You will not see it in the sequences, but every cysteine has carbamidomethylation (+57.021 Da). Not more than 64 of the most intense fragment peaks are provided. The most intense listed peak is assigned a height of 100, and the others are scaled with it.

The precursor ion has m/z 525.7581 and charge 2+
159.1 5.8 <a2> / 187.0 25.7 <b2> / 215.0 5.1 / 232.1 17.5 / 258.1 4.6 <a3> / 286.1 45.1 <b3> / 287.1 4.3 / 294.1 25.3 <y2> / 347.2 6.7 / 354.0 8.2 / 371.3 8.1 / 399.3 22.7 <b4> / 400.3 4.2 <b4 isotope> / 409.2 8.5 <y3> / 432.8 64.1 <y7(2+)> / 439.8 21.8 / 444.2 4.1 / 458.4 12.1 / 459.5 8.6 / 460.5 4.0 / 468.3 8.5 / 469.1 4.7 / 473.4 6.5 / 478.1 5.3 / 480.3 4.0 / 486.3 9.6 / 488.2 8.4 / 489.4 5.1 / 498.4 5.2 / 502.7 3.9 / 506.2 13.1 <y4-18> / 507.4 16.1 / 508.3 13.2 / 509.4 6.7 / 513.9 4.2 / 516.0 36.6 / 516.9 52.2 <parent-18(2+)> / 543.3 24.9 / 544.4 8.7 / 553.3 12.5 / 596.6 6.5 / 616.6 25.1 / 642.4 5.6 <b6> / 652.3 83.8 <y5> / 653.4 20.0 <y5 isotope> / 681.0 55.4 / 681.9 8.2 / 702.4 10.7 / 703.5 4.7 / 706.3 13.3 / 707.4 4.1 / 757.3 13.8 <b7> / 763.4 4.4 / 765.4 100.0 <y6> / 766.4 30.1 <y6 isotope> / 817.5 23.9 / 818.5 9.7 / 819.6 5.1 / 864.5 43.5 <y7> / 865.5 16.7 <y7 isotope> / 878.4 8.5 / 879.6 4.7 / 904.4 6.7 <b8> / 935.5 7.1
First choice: GEVLQDDFK [99%]
Calculated mass: 1049.5029 Da
Intensity explained: 55%
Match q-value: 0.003
Protein match: Serine hydroxymethyltransferase (glyA, P39148)
Precursor neutral mass: 1049.502 Da
Peptide ends: one end was not made by the enzyme
Order taken from the database: G1-E2, Q5-D6

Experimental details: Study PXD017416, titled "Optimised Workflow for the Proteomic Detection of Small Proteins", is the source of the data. In terms of species, the sample is from Bacillus subtilis subsp. subtilis str. 168. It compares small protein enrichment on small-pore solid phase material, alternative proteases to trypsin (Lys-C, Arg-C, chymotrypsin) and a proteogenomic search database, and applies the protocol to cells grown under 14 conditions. Experimental condition: strain: 168 trp+; material: cells (intracellular proteins); extract: Lys-C digest; method: LTQ Orbitrap Elite, CID. Cleaved with trypsin. Fragmentation method: CID. Low-resolution MS/MS; allow 0.5 m/z on fragment masses.